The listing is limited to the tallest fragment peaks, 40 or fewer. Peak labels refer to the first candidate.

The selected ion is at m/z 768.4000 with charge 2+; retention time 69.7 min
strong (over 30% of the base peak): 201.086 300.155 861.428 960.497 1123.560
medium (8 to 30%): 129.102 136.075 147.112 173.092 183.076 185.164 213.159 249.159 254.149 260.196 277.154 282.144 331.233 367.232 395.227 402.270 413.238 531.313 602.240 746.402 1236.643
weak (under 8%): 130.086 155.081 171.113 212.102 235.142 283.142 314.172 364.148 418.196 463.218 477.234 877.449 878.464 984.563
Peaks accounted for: 147.112 = y1 +K, 260.196 = y2 +L, 331.233 = y3 +A, 402.270 = y4 +A, 531.313 = y5 +E, 746.402 = y7 +SQ, 861.428 = y8 +D, 960.497 = y9 +V, 1123.560 = y10 +Y, 1236.643 = y11 +L, 201.086 = b2 +EA, 300.155 = b3 +V, 413.238 = b4 +L, 129.102 = y1-H2O, 130.086 = y1-NH3, 183.076 = b2-H2O, 282.144 = b3-H2O, 395.227 = b4-H2O, 173.092 = a2, 171.113 = AV internal, 185.164 = VL-CO internal, 213.159 = VL internal, 249.159 = LY-CO internal, 277.154 = LY internal, 136.075 = Y immonium
Candidates:
1. EAVLYVDSQEAALK (very high, 99%)
Modified residues: none
Precursor error: -1.6 ppm
Bonds covered: 11 of 13
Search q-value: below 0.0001
Organism: Homo sapiens
Precursor neutral mass: 1534.785 Da

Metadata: The material is from Homo sapiens. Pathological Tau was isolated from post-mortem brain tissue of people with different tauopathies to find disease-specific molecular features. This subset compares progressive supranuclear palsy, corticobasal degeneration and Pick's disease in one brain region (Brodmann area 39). Brain homogenised, sarkosyl-insoluble fraction isolated, FASP digestion with trypsin, C18 desalting; nanoLC (120 min gradient, C18) on Q Exactive, label-free DDA with HCD. Experimental condition: material: brain tissue, Brodmann area 39; extract: sarkosyl-insoluble fraction; clinical group: progressive supranuclear palsy. The sample was digested using trypsin. Data were collected with HCD fragmentation on Q Exactive HF.